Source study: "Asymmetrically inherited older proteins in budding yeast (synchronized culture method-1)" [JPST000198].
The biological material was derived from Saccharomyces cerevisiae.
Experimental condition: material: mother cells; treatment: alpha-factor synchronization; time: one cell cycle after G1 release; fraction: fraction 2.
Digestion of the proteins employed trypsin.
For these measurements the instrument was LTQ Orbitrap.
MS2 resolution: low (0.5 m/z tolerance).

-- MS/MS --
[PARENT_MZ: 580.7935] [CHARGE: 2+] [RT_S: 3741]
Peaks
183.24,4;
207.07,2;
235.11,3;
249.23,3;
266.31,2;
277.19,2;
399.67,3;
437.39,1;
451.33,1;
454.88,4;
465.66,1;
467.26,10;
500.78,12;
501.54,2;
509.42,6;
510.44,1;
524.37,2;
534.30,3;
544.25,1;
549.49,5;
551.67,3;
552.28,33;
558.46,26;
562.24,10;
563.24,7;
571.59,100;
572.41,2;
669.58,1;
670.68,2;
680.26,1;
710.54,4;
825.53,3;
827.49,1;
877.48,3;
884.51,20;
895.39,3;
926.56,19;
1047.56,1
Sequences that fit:
1) YATDSIEDLK[Label:13C(6)] 99%
Chemical formula: C44[13C]6H79N11O20; Error: +1.8 ppm; Matched intensity: 47%; Measured neutral mass: 1159.572 Da
Explained peaks: 207.07 (a2), 235.11 (b2), 249.23 (y2-NH3), 266.31 (y2), 454.88 (y8-H2O²⁺), 571.59 (p-H2O²⁺), 710.54 (y6), 825.53 (y7), 877.48 (b8-H2O), 895.39 (b8), 926.56 (y8)